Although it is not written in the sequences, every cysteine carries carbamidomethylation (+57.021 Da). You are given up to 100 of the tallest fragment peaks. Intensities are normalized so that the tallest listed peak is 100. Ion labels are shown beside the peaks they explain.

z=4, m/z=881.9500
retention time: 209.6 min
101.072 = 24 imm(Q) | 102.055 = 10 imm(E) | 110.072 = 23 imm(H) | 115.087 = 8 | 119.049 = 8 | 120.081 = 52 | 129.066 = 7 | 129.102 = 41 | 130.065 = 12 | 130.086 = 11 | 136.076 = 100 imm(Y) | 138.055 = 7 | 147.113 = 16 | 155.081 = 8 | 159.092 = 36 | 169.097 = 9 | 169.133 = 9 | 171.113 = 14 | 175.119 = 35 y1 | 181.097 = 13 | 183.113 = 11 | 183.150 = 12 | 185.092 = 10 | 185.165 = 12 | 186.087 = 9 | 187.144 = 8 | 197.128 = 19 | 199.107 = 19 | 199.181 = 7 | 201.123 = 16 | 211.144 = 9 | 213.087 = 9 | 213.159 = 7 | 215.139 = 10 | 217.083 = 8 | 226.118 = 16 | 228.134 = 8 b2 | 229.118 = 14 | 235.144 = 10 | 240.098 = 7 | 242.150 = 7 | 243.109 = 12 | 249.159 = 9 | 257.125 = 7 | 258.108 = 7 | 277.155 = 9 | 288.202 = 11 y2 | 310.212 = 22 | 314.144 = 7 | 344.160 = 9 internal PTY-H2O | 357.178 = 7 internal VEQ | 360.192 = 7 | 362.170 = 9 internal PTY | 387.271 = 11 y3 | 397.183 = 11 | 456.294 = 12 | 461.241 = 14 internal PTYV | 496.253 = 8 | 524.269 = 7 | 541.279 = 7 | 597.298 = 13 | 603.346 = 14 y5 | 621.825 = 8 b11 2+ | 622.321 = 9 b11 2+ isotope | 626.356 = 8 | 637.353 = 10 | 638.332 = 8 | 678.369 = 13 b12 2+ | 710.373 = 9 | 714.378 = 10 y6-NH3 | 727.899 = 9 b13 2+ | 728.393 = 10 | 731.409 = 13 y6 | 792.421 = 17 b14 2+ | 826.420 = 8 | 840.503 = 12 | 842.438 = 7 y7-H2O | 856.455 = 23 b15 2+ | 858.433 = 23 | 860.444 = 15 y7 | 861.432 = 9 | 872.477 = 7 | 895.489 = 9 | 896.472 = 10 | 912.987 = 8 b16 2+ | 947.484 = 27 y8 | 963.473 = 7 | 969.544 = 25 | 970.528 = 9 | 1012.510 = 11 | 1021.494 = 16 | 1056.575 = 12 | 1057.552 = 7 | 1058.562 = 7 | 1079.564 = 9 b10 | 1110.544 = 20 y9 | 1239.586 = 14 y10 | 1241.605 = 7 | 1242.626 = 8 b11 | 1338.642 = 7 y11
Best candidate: LNHSLDKGTLYIVEQIPTYVEYSEQTDVLR with an M+1 precursor
Posterior probability: 85%
Formula: C158H247N39O52 | Cleavages seen: 18 of 29 | Protein match: Phospholipase B-like 1 (PLBD1, Q6P4A8) | Protein positions: 365-394 | Taxon: Homo sapiens | Measured neutral mass: 3523.771 Da (M+1 peak) | Residues the ladder does not order: L1-N2, H3-L10, P17-Y19, T26-D27

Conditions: Species sampled: Homo sapiens. The sample: material: peripheral blood mononuclear cells; treatment: untreated control; extract: nuclear proteins; method: Q Exactive LC-MS/MS. Proteolysis: trypsin. Ions fragmented via HCD.